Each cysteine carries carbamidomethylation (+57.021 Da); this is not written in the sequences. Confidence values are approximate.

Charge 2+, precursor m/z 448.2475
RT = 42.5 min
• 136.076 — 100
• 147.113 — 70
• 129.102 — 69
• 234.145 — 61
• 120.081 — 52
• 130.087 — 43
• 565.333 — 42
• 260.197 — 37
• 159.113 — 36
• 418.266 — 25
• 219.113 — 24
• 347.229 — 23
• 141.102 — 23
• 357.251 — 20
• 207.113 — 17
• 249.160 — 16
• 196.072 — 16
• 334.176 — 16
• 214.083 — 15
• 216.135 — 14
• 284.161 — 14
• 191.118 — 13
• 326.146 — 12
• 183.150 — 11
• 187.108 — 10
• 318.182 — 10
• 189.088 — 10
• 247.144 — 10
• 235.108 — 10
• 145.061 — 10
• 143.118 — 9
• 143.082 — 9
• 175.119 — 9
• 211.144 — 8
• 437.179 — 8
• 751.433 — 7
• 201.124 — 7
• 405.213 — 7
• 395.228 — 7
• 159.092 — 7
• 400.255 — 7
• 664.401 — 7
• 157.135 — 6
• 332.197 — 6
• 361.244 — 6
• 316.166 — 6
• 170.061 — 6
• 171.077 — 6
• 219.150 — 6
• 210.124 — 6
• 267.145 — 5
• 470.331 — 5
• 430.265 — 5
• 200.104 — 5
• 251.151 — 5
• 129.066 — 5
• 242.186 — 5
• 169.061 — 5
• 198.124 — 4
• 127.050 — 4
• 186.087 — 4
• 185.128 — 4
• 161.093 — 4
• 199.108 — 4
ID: GSSVFALSK
Probability: 0.99
Modified residues: none; Error: -0.7 ppm; Intensity explained: 48%; Bond coverage: 7 of 8; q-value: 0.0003; From protein: N-acetylmuramoyl-L-alanine amidase AmiC (amiC, B4F2F4); Position in protein: 277-285; Taxon: Proteus mirabilis
What each peak is: 120.081 (Imm-F), 127.050 (b2-H2O), 129.102 (y1-H2O), 130.087 (y1-NH3), 145.061 (b2), 147.113 (y1), 201.124 (y4-NH3²⁺), 214.083 (b3-H2O), 216.135 (y2-H2O), 234.145 (y2), 316.166 (SVF-H2O internal), 318.182 (VFA internal), 332.197 (FAL internal), 334.176 (SVF internal), 347.229 (y3), 400.255 (y4-H2O), 405.213 (SVFA internal), 418.266 (y4), 565.333 (y5), 664.401 (y6), 751.433 (y7)

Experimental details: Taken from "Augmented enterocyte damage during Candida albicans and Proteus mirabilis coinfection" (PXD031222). Species listed for the study: Candida albicans and Proteus mirabilis HI4320. Sample details: strain: HI4320; medium: KBM cell culture medium; treatment: none (unconditioned medium); time: 5 h. Enzyme used for proteolysis: trypsin. The peptides were measured on Q Exactive HF.